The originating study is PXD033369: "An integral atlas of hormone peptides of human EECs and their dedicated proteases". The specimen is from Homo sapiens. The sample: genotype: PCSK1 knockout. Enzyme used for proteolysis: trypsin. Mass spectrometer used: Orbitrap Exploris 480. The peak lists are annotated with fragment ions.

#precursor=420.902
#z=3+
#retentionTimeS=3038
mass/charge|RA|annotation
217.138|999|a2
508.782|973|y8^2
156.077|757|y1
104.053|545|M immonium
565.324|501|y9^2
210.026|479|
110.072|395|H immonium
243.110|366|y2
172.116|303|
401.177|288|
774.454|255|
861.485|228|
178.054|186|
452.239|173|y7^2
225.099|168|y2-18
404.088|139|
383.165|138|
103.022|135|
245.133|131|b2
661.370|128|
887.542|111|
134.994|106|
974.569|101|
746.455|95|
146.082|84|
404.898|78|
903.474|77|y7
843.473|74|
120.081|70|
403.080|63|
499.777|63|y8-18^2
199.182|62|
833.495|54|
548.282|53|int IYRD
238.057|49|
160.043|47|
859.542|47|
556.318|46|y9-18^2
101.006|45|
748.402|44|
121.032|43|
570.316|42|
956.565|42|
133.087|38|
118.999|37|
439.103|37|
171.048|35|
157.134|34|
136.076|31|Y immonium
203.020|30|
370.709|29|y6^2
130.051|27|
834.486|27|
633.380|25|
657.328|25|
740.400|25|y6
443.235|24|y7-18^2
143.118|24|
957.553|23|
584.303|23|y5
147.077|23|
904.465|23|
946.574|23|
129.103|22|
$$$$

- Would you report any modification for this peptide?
  Modifications to report: none.

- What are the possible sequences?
  MIIYRDLISH
Probability: 99%
Also possible: -

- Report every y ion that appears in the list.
  y1, y2, y5, y6, y7, y8 and y9.